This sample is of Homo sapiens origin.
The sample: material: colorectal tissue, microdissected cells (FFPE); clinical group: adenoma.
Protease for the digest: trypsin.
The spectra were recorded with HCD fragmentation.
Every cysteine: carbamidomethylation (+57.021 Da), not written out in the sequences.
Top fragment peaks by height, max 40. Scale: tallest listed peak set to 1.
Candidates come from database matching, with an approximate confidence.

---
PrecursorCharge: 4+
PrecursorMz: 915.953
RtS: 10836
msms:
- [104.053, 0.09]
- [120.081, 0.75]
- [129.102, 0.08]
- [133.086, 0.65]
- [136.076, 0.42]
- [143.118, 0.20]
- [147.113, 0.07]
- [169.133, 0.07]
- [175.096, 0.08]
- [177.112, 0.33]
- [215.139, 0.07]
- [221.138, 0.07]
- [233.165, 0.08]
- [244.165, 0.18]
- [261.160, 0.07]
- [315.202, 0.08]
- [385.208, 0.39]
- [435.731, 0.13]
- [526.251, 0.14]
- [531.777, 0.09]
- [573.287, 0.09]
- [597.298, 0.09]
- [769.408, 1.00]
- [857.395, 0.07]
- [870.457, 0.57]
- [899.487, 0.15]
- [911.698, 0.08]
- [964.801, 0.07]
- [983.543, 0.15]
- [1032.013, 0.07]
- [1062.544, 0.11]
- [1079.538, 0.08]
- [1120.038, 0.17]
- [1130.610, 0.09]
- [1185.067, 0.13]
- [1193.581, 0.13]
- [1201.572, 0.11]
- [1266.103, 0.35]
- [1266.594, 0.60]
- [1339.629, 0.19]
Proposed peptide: [Acetyl]-GVKIDKTDYMVGSYGPRAEEYEFLTPVEEAPK
Chance of being right: 0.90
PTMs: acetylation on the N-terminus
Chemical formula: C165H250N38O54S
Monoisotopic mass: 3659.7705 Da
Protein: Rho GDP-dissociation inhibitor 1 (ARHGDIA, P52565)
Position in protein: 136-167
Species: Homo sapiens
Measured neutral mass: 3659.783 Da
Order not shown by the fragments: G1-D8, G12-E20, P26-V27
Matched peaks:
y7: 769.408
immonium F: 120.081
b22(2+) isotope: 1266.594
y8: 870.457
immonium Y: 136.076
y7(2+): 385.208
b22(2+): 1266.103
b23(2+): 1339.629
y2: 244.165
b20(2+): 1120.038
y9: 983.543
b8: 899.487
internal PVEEA: 526.251
b10: 1193.581
y8(2+): 435.731
y21(2+): 1185.067
b9: 1062.544
b21(2+): 1201.572
y10: 1130.610
b9(2+): 531.777
y5: 573.287
b10(2+): 597.298
immonium M: 104.053
internal FL-CO: 233.165
y3: 315.202
precursor-NH3(4+): 911.698
y1-H2O: 129.102
b25(3+): 964.801
internal FL: 261.160
internal LT: 215.139
y1: 147.113